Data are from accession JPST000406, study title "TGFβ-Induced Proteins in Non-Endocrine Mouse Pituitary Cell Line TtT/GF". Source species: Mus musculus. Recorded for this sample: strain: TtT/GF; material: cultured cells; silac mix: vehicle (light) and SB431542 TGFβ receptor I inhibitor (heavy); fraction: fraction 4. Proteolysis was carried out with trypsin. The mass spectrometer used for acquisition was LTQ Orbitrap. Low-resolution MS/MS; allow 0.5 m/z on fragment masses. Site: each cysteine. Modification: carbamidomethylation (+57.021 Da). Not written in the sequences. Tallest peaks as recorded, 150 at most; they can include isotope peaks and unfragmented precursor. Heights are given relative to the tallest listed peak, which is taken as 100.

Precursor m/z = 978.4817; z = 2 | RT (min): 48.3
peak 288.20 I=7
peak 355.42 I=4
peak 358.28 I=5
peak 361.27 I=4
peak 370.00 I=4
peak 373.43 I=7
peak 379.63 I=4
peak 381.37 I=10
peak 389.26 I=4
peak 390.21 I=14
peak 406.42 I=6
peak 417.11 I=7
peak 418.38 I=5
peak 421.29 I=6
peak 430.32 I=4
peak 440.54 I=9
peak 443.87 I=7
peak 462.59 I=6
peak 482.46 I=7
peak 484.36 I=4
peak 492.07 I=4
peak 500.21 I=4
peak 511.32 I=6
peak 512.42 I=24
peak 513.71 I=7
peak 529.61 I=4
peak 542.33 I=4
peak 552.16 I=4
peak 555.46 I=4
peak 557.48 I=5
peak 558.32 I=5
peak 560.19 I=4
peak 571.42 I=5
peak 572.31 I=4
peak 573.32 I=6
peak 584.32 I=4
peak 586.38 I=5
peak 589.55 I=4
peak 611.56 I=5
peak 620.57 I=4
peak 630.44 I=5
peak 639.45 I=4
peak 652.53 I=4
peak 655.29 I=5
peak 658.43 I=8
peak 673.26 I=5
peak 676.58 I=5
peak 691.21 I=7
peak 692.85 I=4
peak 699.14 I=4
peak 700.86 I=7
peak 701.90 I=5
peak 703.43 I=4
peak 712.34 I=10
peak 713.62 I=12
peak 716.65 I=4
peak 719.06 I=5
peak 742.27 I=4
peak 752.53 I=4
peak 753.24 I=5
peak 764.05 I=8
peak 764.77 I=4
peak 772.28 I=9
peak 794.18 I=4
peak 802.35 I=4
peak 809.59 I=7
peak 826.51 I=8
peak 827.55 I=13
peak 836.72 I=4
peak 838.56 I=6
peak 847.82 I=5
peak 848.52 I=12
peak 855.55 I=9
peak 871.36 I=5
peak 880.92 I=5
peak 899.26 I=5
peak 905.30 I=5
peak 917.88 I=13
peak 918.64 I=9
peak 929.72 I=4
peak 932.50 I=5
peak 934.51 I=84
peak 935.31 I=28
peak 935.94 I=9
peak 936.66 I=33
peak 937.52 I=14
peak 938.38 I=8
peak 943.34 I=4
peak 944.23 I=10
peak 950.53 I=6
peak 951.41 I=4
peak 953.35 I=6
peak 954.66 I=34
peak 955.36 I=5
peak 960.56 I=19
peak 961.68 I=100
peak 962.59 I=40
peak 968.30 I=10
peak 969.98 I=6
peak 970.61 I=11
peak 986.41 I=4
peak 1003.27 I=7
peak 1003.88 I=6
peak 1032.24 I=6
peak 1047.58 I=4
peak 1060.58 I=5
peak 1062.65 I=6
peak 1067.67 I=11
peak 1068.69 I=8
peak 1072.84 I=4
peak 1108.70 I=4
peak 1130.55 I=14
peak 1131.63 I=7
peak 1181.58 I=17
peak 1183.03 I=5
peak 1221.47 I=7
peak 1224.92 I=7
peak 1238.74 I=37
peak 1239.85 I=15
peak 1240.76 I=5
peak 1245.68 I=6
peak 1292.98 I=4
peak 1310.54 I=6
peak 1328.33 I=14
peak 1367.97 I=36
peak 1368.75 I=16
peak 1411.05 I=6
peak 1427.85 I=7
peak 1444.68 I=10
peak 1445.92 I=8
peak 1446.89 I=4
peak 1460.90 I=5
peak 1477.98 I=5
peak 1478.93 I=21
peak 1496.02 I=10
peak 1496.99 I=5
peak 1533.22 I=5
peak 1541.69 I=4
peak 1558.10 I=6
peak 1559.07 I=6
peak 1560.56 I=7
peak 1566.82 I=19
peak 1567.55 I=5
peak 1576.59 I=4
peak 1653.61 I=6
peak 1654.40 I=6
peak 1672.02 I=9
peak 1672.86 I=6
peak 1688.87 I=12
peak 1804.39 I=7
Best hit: FNQAQEGNIQNTVMLDK[+6.0201]
Estimated confidence: 0.99
Modified residues: a heavy SILAC label on K17
Error: -1.3 ppm
Share of listed intensity explained: 23%
Source protein: Signal transducer and activator of transcription 1 (Stat1, P42225)
Residues: 122-138
Neutral mass: 1954.949 Da
Annotated peaks: y3 381.37 | b3 390.21 | y4 512.42 | b5-H2O 571.42 | y6 712.34 | y7 826.51 | b8-H2O 871.36 | y8 954.66 | y9 1067.67 | y9 iso1 1068.69 | b10 1130.55 | b10 iso1 1131.63 | y10 1181.58 | y11 1238.74 | y11 iso1 1239.85 | y12 1367.97 | b13 1444.68 | y13 1496.02 | y13 iso1 1496.99 | y14 1566.82 | b15 1688.87